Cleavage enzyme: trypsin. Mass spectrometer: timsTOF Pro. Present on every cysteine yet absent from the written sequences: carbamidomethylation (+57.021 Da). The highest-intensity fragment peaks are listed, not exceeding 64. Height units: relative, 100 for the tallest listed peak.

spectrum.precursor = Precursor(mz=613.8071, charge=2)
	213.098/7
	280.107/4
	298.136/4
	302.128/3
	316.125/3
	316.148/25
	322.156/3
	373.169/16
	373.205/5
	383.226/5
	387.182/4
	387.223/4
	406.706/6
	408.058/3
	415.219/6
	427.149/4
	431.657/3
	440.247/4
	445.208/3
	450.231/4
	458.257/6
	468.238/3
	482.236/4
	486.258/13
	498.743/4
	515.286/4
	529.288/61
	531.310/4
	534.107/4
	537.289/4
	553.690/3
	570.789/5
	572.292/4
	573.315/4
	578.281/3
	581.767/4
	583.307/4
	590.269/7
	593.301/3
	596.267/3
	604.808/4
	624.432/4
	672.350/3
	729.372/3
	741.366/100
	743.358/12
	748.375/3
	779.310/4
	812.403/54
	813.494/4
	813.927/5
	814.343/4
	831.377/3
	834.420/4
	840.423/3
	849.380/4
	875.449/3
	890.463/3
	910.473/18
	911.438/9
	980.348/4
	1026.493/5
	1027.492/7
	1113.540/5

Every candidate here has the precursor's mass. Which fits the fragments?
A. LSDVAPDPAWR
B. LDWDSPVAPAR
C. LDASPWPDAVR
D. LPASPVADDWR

The answer is A.

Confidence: 99%
Peak assignments: 298.14 [b3-H2O]; 316.15 [b3]; 373.17 [SDVA internal]; 387.22 [a4]; 406.71 [y7++]; 415.22 [b4]; 458.26 [a5]; 468.24 [b5-H2O]; 486.26 [b5]; 529.29 [y4]; 583.31 [b6]; 604.81 [precursor-H2O++]; 741.37 [y6]; 812.40 [y7]; 1026.49 [y9]; 1113.54 [y10]